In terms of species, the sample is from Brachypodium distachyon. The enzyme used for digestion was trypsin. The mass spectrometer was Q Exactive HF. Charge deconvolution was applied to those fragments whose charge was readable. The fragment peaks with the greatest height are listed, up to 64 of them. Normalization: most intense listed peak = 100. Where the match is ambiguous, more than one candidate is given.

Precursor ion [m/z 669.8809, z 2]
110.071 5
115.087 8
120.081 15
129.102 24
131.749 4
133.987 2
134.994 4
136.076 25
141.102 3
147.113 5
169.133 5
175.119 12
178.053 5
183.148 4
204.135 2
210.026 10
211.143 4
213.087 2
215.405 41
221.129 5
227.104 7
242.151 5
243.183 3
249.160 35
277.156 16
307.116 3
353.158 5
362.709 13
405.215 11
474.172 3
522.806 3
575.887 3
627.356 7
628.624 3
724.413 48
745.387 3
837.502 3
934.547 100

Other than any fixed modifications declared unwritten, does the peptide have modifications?
Nope.

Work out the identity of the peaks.
934.547: y10
724.413: y8
249.160: a2
136.076: Y immonium
277.156: b2
362.709: y8^2
175.119: y1
405.215: b3
627.356: y7
242.151: int. LQ
183.148: int. PL-28
211.143: int. PL
837.502: y9

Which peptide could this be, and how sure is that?
- YLQPLPPAAAAAR (confidence 99%)

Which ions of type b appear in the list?
b2 and b3.

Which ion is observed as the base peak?
The m/z 934.547 peak is y10, meaning the last 10 residues (PLPPAAAAAR), charge 1+.